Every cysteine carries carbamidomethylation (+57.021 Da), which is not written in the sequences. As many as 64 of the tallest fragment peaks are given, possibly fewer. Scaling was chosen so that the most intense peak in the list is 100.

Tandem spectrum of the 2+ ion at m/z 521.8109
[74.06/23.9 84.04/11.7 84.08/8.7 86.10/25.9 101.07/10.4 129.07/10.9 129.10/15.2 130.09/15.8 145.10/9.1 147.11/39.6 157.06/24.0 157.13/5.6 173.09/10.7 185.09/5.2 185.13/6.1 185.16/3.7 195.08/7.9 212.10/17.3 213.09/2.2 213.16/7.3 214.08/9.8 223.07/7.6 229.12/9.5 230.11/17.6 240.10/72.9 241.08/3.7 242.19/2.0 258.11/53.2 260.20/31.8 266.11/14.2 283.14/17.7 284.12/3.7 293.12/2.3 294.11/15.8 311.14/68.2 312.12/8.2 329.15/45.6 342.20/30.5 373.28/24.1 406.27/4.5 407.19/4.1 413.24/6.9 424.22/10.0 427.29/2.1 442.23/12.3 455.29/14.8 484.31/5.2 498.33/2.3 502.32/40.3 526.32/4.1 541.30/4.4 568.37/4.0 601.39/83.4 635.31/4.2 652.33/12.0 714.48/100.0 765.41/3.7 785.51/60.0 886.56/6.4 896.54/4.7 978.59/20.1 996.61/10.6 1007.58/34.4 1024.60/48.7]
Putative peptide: (+27.99)-QTALVELLK (90%)
Molecular formula: C47H83N11O15
Intensity explained: 79%
Bonds covered: 8 of 8
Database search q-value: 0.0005
From protein: Albumin (ALB, P02769)
Position in protein: 549-557
Order not shown by the fragments: none
Fragment assignments: y1 147.11 | y2 260.20 | y3 373.28 | y4 502.32 | y5 601.39 | y6 714.48 | y7 785.51 | y8 886.56 | b1 157.06 | b2 258.11 | b3 329.15 | b4 442.23 | b5 541.30 | y1-H2O 129.10 | y1-NH3 130.09 | y2-H2O 242.19 | y4-H2O 484.31 | b2-H2O 240.10 | b2-NH3 241.08 | b3-H2O 311.14 | b3-NH3 312.12 | b4-H2O 424.22 | b6-H2O 652.33 | b7-H2O 765.41 | a1 129.07 | a2 230.11 | TA-CO internal 145.10 | AL-CO internal 157.13 | TA internal 173.09 | AL internal 185.13 | LV-CO internal 185.16 | LV internal 213.16 | VE internal 229.12 | LVE internal 342.20 | ALVE internal 413.24 | LVEL internal 455.29 | imm(T) 74.06 | imm(E-H2O) 84.04 | imm(K-NH3) 84.08 | imm(L/I) 86.10 | imm(Q) 101.07

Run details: The sample was prepared from Arabidopsis thaliana. Recorded for this sample: strain: Col-0; material: root; treatment: biotin 150 µM, 1 h; extract: streptavidin pull-down of biotinylated proteins. Protease: trypsin. Data acquired on Q Exactive HF. Where isotope peaks gave a fragment's charge, it was converted to its singly charged m/z.